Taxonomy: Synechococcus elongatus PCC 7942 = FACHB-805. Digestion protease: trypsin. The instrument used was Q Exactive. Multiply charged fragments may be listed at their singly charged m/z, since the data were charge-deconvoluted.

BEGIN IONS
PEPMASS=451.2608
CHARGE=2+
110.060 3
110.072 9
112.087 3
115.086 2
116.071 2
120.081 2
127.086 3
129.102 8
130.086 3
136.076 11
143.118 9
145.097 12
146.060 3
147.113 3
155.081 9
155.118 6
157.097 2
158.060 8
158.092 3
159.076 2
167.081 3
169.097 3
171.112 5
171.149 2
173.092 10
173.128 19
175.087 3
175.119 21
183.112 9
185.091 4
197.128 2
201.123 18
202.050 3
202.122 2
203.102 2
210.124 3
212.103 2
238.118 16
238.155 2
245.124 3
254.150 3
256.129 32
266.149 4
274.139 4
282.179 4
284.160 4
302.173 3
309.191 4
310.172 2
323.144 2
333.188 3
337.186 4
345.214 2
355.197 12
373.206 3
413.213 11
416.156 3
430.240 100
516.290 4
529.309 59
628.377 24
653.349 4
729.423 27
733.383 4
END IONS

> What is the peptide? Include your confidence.
1. ATTVVPASR	0.99

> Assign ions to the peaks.
112.087 immonium R-17
145.097 a2
155.081 b2-18
158.092 y1-17
159.076 AS internal
169.097 PA internal
173.092 b2
173.128 TV-28 internal
175.119 y1
183.112 TV-18 internal
185.091 TT-18 internal
197.128 VP internal
201.123 TV internal
203.102 TT internal
245.124 y2-17
256.129 b3-18
274.139 b3
284.160 TTV-18 internal
302.173 TTV internal
333.188 y3
345.214 a4
355.197 b4-18
373.206 b4
413.213 y4-17
430.240 y4
529.309 y5
628.377 y6
729.423 y7

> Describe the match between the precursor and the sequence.
A theoretical m/z of 451.2587 puts the error at +4.6 ppm.

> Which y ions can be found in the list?
y1, y3, y4, y5, y6 and y7.

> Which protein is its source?
Small ribosomal subunit protein uS8 (rpsH, Q31L20), residues 23 to 31.

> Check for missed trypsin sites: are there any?
Missed cleavages: none.